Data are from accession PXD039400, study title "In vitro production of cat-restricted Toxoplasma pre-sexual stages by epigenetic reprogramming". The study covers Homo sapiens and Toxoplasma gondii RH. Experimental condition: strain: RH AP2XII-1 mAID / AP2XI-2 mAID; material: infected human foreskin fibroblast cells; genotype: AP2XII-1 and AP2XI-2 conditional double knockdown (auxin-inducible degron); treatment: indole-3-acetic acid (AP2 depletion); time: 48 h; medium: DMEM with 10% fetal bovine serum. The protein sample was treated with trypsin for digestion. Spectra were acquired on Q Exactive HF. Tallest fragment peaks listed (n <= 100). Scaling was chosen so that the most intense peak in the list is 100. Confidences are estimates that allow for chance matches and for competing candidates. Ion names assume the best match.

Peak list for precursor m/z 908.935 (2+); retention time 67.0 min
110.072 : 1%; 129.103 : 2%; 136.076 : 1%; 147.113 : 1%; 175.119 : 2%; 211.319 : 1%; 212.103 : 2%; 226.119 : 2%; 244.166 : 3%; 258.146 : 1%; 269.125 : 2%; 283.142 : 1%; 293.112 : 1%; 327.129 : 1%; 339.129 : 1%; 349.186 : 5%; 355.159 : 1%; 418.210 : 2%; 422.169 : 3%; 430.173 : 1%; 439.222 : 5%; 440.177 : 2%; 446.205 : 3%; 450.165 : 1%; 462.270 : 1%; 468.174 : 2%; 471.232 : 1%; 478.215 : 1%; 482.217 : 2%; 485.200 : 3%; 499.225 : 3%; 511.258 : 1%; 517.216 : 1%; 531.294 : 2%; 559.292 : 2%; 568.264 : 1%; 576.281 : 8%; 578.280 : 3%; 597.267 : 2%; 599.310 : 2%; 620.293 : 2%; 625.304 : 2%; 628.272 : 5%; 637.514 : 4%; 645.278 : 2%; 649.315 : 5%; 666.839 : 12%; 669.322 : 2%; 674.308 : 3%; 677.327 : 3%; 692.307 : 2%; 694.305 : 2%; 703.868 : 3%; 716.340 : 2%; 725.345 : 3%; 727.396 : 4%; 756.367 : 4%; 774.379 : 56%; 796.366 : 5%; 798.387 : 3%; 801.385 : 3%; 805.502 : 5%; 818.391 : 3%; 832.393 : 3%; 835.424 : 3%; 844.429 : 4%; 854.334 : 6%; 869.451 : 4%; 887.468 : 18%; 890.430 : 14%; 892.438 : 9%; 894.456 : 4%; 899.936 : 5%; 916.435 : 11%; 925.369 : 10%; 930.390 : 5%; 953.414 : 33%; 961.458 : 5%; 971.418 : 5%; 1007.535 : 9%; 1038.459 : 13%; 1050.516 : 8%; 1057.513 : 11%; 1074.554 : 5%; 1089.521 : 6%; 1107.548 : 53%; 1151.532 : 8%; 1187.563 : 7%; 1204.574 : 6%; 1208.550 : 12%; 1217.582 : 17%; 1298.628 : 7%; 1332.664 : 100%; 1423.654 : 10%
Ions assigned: [(147.113, "y1"), (439.222, "y3"), (576.281, "y4"), (677.327, "y5"), (774.379, "y6"), (887.468, "y7"), (1050.516, "y8"), (1107.548, "y9"), (1332.664, "y11"), (666.839, "y11++"), (485.200, "b5"), (930.390, "b9"), (129.103, "y1-H2O"), (258.146, "y2-H2O"), (756.367, "y6-H2O"), (869.451, "y7-H2O"), (1217.582, "y10-H2O"), (468.174, "b5-NH3"), (692.307, "b7-H2O"), (899.936, "precursor-H2O++"), (212.103, "internal PN"), (226.119, "internal PQ"), (269.125, "internal GPN"), (283.142, "internal PQG"), (293.112, "internal YE"), (430.173, "internal HYE"), (446.205, "internal PQGY"), (559.292, "internal PQGYL"), (628.272, "internal PTHYE"), (110.072, "imm(H)"), (136.076, "imm(Y)")]
Match: DTGPNPQGYLPTHYEK [99%]
PTMs: none
Formula: C81H117N21O27
Theoretical neutral mass: 1815.8428 Da
Bond coverage: 9 of 15
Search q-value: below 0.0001
Protein: Pre-mRNA processing splicing factor PRP8 (BN1205_023800, B6KJP5)
Species: Toxoplasma gondii
Order taken from the database: D1-N5, P6-Q7, Y14-E15